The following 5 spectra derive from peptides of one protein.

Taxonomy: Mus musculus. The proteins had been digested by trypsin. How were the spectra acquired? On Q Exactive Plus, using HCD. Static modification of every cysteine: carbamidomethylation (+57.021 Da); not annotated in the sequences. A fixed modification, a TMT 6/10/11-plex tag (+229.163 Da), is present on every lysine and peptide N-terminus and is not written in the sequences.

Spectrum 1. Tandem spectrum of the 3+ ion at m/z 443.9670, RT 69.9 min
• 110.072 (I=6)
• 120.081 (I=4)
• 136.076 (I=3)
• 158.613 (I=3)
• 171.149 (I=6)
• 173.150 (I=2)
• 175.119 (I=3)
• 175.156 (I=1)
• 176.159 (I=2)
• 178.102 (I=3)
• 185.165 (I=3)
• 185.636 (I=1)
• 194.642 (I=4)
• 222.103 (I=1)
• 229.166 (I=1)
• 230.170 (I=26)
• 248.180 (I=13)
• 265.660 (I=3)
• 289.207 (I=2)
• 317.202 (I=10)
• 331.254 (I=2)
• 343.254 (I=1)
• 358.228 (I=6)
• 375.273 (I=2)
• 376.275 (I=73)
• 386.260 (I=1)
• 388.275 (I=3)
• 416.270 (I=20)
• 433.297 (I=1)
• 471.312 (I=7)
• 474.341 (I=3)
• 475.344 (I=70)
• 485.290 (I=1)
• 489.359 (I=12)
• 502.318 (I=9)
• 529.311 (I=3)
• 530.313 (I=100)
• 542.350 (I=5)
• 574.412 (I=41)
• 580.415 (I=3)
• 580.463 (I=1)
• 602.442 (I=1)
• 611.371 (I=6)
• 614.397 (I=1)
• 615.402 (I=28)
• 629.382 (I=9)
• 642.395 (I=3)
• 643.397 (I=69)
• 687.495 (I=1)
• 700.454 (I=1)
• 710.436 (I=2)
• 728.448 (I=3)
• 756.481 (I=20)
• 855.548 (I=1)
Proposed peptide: SVNLLVVK (prob. 0.99)
Peak annotations: intact tag (230.170), a1+ (289.207), b1+ (317.202), y1+ (376.275), a2+ (388.275), b2+ (416.270), y2+ (475.344), a3+ (502.318), b3+ (530.313), y3+ (574.412), a4+ (615.402), b4+ (643.397), y4+ (687.495), b5+ (756.481), b6+ (855.548)

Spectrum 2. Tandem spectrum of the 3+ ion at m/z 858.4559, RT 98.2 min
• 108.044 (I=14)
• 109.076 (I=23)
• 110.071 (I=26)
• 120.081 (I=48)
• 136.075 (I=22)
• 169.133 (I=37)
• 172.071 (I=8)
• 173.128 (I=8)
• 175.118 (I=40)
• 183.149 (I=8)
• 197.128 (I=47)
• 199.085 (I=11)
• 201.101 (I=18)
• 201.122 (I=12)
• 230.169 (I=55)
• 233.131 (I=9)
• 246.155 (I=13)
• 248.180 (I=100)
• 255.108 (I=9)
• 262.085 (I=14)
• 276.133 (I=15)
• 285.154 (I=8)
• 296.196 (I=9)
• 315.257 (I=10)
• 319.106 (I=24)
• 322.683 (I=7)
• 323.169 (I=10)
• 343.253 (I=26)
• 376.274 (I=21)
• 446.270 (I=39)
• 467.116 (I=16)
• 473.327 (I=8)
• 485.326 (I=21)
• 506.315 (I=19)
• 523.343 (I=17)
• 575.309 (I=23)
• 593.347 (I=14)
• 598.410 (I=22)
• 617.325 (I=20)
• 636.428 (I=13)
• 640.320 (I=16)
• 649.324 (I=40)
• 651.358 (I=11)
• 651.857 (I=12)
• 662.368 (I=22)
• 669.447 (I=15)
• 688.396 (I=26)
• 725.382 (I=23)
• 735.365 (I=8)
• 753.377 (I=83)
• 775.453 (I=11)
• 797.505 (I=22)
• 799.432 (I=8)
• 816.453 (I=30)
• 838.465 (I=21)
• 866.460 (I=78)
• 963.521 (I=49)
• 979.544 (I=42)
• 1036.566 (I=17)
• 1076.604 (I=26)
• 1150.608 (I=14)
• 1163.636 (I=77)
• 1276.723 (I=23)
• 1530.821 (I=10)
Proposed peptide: LYSCIIGNM[Oxidation]ISLFQIESLAR (prob. 0.99)
Peak annotations: immonium F (120.081), immonium Y (136.075), GN internal (172.071), IS-CO internal (173.128), y1+ (175.118), IS internal (201.122), intact tag (230.169), y2+ (246.155), NM[Oxidation] internal (262.085), FQ internal (276.133), IGN internal (285.154), a1+ (315.257), GNM[Oxidation] internal (319.106), b1+ (343.253), y4+ (446.270), b2+ (506.315), y5+ (575.309), b3+ (593.347), y6+ (688.396), a4+ (725.382), b4-H2O+ (735.365), b4+ (753.377), y7-NH3+ (799.432), y7+ (816.453), a5+ (838.465), b5+ (866.460), y8+ (963.521), b6+ (979.544), b7+ (1036.566), y9+ (1076.604), b8+ (1150.608), y10+ (1163.636), y11+ (1276.723), y14-CH4SO+ (1530.821)

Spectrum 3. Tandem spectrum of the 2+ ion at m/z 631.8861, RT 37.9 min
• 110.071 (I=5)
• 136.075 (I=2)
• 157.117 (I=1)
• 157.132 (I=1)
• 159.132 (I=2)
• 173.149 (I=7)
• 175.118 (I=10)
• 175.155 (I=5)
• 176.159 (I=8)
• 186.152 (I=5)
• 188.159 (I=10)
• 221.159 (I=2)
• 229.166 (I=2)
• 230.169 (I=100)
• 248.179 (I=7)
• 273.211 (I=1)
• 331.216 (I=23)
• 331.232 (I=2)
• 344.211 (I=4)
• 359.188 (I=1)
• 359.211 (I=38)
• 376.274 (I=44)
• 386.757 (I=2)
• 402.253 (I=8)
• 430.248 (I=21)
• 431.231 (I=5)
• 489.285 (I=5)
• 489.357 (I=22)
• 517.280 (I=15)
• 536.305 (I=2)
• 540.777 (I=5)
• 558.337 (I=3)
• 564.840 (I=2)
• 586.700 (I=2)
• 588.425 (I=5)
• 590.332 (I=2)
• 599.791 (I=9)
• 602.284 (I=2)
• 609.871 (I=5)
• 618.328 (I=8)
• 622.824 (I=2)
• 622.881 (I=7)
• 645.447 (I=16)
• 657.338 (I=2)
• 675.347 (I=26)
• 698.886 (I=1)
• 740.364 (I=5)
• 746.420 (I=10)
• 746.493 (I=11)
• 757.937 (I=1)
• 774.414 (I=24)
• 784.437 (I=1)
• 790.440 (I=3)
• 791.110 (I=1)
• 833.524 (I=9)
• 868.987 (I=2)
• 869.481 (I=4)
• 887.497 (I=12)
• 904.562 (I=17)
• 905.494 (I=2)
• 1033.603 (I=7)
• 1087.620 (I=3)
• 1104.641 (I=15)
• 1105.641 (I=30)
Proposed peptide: EASTGVLK (prob. 0.99)
Peak annotations: intact tag (230.169), a1+ (331.216), b1+ (359.211), y1+ (376.274), a2+ (402.253), b2+ (430.248), a3+ (489.285), y2+ (489.357), b3+ (517.280), y3+ (588.425), a4+ (590.332), b4+ (618.328), p-H2O++ (622.881), y4+ (645.447), b5-H2O+ (657.338), b5+ (675.347), a6+ (746.420), y5+ (746.493), b6+ (774.414), y6+ (833.524), b7-H2O+ (869.481), b7+ (887.497), y7+ (904.562)

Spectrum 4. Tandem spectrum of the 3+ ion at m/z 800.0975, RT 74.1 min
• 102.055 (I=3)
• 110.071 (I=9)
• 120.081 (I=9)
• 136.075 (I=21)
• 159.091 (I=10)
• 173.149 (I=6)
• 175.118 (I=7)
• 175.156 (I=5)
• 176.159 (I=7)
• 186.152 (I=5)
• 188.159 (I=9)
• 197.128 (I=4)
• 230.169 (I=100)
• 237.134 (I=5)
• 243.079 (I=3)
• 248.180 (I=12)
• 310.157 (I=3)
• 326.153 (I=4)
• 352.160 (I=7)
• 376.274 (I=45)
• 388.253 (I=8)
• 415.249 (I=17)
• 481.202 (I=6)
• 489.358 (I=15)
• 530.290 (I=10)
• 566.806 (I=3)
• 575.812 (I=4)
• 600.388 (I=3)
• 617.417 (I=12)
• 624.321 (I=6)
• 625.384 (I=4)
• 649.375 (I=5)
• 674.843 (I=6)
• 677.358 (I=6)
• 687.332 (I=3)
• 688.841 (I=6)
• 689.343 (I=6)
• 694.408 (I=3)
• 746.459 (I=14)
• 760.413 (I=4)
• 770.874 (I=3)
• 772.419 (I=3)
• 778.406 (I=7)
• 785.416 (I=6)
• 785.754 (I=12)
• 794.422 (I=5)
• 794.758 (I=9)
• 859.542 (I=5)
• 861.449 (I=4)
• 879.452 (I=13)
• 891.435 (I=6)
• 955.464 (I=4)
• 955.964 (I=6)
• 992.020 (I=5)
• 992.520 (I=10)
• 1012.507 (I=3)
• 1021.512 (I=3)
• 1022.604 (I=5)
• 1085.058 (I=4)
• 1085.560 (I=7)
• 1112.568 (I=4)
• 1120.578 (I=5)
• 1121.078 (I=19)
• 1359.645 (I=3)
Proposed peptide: WNFTTPRDEYIEQLK (prob. 0.99)
Peak annotations: immonium E (102.055), immonium F (120.081), immonium Y (136.075), immonium W (159.091), intact tag (230.169), y1+ (376.274), a1+ (388.253), y2+ (489.358), b2+ (530.290), b7++ (566.806), y3-NH3+ (600.388), y3+ (617.417), b8++ (624.321), b3+ (677.358), b9++ (688.841), b9++ M+1 (689.343), y4+ (746.459), y10++ (760.413), b4+ (778.406), p-NH3+++ (794.422), p-NH3+++ M+1 (794.758), y5+ (859.542), b5-H2O+ (861.449), b5+ (879.452), b12++ (891.435), b13++ (955.464), b13++ M+1 (955.964), y14++ (992.020), y14++ M+1 (992.520), y6+ (1022.604), b9-NH3+ (1359.645)

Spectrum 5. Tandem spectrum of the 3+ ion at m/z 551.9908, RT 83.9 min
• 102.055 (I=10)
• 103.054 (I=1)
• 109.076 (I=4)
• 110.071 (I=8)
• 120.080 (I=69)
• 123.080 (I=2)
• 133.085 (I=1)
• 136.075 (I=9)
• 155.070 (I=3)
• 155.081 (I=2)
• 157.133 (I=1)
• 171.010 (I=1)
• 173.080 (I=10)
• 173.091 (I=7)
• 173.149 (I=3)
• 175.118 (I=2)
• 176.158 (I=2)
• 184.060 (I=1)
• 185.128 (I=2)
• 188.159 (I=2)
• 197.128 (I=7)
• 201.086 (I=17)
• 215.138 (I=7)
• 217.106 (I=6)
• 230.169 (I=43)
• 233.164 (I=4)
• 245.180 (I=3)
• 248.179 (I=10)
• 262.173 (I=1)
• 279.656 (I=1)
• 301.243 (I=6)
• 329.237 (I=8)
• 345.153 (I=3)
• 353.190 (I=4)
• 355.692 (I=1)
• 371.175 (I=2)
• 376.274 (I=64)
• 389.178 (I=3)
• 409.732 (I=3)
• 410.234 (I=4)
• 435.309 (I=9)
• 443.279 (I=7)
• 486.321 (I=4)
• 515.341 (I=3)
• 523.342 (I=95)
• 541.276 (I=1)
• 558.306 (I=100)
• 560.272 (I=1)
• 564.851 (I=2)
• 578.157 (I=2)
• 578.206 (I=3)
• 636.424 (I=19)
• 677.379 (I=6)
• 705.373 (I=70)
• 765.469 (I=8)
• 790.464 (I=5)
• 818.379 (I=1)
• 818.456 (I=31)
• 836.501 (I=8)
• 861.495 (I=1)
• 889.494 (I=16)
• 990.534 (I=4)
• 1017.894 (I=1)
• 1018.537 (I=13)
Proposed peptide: VNDFLAEIFK (prob. 0.99)
Peak annotations: immonium E (102.055), immonium F (120.080), LA-CO internal (157.133), AE-CO internal (173.091), LA internal (185.128), AE internal (201.086), intact tag (230.169), y2++ (262.173), a1+ (301.243), b1+ (329.237), y1+ (376.274), b2+ (443.279), y2+ (523.342), b3-NH3+ (541.276), b3+ (558.306), y3+ (636.424), a4+ (677.379), b4+ (705.373), y4+ (765.469), a5+ (790.464), b5+ (818.456), y5+ (836.501), a6+ (861.495), b6+ (889.494), a7+ (990.534), b7+ (1018.537)

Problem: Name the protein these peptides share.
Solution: Cytoskeleton-associated protein 5 (Ckap5, A2AGT5).